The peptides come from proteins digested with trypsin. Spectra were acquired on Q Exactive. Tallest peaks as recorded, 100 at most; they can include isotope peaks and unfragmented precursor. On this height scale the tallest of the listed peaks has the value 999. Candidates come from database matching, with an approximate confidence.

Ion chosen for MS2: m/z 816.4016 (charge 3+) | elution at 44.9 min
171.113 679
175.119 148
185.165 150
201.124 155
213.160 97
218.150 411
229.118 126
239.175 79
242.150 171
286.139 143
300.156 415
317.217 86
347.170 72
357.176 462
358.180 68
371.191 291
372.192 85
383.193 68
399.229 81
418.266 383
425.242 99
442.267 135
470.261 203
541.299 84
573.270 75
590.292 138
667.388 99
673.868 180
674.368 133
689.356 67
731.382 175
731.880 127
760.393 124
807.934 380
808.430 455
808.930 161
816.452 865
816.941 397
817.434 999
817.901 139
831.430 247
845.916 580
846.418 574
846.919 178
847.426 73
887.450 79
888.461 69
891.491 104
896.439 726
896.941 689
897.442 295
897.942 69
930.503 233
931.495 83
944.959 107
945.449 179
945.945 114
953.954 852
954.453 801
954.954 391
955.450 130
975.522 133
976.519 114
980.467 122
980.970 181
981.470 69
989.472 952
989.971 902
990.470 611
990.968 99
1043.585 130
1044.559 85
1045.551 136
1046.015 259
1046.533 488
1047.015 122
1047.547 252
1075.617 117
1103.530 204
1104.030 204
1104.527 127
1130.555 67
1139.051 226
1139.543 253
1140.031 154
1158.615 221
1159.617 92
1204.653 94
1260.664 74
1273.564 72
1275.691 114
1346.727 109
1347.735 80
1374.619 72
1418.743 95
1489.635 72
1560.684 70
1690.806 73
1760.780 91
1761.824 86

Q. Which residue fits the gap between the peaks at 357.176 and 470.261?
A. The gap equals 113.085 and corresponds to leucine or isoleucine (L/I), which has a residue mass of 113.084.

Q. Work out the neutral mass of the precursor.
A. With 1.00728 as the proton mass, (m/z − 1.00728) × 3 = 2446.183 Da.

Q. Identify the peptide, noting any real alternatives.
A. AVADLADTGGDDAAEAIRTTDTVAK, 99%

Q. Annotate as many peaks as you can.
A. b2 (171.113), y2-NH3 (201.124), y2 (218.150), internal-DL (229.118), b3 (242.150), internal-VAD (286.139), internal-ADL (300.156), y3 (317.217), b4 (357.176), b4 iso1 (358.180), internal-ADLA (371.191), internal-ADLA iso1 (372.192), y4 (418.266), a5 (442.267), b5 (470.261), b6 (541.299), y13++ (673.868), y13++ iso1 (674.368), y14++ (731.382), y14++ iso1 (731.880), y17++ (845.916), y17++ iso1 (846.418), y17++ iso2 (846.919), y17++ iso3 (847.426), y8 (891.491), y18++ (896.439), y18++ iso1 (896.941), y18++ iso2 (897.442), y18++ iso3 (897.942), y19-NH3++ (945.449), y19-NH3++ iso1 (945.945), y19++ (953.954), y19++ iso1 (954.453), y19++ iso2 (954.954), y19++ iso3 (955.450), y20-H2O++ (980.467), y20-H2O++ iso1 (980.970), y20-H2O++ iso2 (981.470), y20++ (989.472), y20++ iso1 (989.971), y20++ iso2 (990.470), y20++ iso3 (990.968), y21++ (1046.015), y10 (1075.617), y22++ (1103.530), y22++ iso1 (1104.030), y22++ iso2 (1104.527), y23++ (1139.051), y23++ iso1 (1139.543), y11 (1204.653), y12 (1275.691), y13 (1346.727), y13 iso1 (1347.735)

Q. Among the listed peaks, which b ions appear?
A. b2, b3, b4, b5 and b6.

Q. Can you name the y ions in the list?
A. y2, y3, y4, y8, y10, y11, y12, y13, y14, y17, y18, y19, y20, y21, y22 and y23.

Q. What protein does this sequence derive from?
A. Arginine biosynthesis bifunctional protein ArgJ (argJ, Q0RFA7), residues 128 to 152.

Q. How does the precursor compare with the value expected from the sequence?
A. Compared with the calculated m/z (816.4014), the error amounts to +0.3 ppm.